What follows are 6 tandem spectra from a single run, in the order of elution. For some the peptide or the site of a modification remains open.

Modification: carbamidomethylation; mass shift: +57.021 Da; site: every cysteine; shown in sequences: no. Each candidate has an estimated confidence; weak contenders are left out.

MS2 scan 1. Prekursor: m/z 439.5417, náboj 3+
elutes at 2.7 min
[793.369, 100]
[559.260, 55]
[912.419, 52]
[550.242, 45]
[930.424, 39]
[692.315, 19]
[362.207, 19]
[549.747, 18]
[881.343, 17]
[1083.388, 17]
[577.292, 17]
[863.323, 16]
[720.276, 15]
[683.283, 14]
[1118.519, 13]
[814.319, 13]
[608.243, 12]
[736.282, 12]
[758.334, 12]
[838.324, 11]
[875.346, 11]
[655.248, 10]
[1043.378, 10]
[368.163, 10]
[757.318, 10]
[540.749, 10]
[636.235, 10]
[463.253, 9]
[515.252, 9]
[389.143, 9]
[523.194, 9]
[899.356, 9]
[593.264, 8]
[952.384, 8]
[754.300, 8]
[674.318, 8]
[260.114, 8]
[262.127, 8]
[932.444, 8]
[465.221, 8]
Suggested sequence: SIEGHTDNTGSAK
Estimated probability: 99%
Mods: none; Precursor mass error: +2.2 ppm; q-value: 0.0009; Measured neutral mass: 1315.603 Da; Termini: one end was not made by the enzyme
Peak identities:
362.207  y4
463.253  y5
549.747  y11-H2O^2
550.242  b11^2
577.292  y6
674.318  y7-H2O
692.315  y7
793.369  y8
912.419  y9-H2O
930.424  y9

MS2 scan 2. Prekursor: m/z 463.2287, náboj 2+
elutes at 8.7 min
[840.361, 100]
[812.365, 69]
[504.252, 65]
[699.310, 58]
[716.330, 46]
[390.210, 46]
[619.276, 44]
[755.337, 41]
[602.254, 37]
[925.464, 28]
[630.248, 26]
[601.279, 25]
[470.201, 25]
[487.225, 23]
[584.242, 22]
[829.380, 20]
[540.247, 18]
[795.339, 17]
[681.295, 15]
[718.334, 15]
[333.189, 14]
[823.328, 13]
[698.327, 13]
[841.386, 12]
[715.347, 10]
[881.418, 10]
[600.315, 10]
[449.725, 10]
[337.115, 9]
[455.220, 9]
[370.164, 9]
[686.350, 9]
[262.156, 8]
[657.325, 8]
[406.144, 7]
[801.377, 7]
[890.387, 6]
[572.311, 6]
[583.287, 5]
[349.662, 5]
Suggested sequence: no confident match
Measured neutral mass: 924.443 Da

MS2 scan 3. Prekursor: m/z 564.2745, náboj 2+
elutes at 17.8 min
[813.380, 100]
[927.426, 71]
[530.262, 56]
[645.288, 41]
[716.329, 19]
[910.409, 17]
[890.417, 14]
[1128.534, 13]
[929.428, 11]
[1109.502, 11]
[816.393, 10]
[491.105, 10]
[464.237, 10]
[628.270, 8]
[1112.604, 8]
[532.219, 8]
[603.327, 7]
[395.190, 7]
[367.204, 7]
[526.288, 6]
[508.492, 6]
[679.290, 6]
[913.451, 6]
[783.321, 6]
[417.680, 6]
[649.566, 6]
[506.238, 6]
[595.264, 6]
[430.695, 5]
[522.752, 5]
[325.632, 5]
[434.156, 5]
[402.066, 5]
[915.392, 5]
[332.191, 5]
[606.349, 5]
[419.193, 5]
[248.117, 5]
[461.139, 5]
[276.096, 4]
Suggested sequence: TVNPAN[Deamidated]YGYK
Estimated probability: 99%
Mods: deamidation on N6; Precursor mass error: +4.4 ppm; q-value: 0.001; Measured neutral mass: 1126.534 Da
Peak identities:
367.204  y3
395.190  b4-NH3
530.262  y4
628.270  y5-NH3
645.288  y5
716.329  y6
813.380  y7
910.409  y8-NH3
927.426  y8

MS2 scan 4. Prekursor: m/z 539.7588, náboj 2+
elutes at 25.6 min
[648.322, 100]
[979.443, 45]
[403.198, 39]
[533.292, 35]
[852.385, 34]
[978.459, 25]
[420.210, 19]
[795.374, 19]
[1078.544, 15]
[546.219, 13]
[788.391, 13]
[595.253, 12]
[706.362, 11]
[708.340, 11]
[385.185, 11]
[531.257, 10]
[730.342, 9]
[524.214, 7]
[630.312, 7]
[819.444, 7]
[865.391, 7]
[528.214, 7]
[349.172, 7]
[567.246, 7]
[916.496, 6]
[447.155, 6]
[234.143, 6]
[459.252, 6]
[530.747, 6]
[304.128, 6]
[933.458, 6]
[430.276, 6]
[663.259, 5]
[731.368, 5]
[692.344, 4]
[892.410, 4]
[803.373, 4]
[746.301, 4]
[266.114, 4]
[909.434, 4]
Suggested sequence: VN[Ammonia-loss]SFDLADSK
Estimated probability: 60%
Alternatives: none of these (confidence 40%)
Measured neutral mass: 1077.503 Da
Peak identities:
234.143  y2
266.114  b3-H2O
349.172  y3
420.210  y4
447.155  int. N[Ammonia-loss]SFD
528.214  b5-H2O
530.747  precursor-H2O^2
533.292  y5
546.219  b5
630.312  y6-H2O
648.322  y6
730.342  b7
865.391  y8-NH3
979.443  y9

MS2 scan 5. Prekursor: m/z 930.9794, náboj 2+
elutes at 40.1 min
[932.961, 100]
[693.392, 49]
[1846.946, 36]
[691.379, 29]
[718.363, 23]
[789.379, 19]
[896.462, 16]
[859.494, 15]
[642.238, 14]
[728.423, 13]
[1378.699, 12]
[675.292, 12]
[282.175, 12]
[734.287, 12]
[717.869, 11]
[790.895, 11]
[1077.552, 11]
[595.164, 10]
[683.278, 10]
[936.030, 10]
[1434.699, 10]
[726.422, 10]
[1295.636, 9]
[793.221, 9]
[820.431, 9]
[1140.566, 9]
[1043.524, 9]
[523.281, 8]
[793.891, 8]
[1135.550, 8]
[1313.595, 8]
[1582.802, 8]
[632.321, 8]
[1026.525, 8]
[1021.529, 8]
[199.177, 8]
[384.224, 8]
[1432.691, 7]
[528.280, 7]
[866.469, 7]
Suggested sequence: APLFPTVN[Deamidated]GSGQPINYGK
Estimated probability: 35%
Alternatives: APLFPTVNGSGQ[Deamidated]PINYGK (confidence 15%); none of these (confidence 50%)
Localization is not certain.
Measured neutral mass: 1859.944 Da
Peak identities, assuming the first:
691.379  y6
726.422  b7
1135.550  y11
1432.691  y14

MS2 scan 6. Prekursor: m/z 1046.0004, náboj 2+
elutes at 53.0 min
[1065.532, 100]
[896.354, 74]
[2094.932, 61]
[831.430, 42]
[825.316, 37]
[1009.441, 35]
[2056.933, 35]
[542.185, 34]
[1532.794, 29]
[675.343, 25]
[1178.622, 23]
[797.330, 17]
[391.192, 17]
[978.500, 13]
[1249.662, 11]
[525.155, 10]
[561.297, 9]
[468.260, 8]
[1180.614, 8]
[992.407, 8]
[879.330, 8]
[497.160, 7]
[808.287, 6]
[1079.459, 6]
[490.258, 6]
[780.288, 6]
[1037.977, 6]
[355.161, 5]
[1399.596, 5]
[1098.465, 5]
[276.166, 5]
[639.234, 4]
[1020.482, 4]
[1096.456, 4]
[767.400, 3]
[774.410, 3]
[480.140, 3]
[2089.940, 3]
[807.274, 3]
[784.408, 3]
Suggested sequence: QDSNNPWAISFGVNAVDTR
Estimated probability: 99%
Mods: none; Precursor mass error: +2.2 ppm; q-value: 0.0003; Measured neutral mass: 2089.986 Da; Termini: one end was not made by the enzyme
Peak identities:
276.166  y2
391.192  y3
468.260  int. PWAI
490.258  y4
542.185  b5-NH3
561.297  y5
639.234  b6-NH3
675.343  y6
774.410  y7
825.316  b7-NH3
831.430  y8
896.354  b8-NH3
978.500  y9
1009.441  b9-NH3
1065.532  y10
1096.456  b10-NH3
1178.622  y11
1249.662  y12
1532.794  y14

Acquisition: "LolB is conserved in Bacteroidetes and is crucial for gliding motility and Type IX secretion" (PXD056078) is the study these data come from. organism=Flavobacterium johnsoniae. The protein sample was treated with trypsin for digestion. Note that the instrument was timsTOF Pro.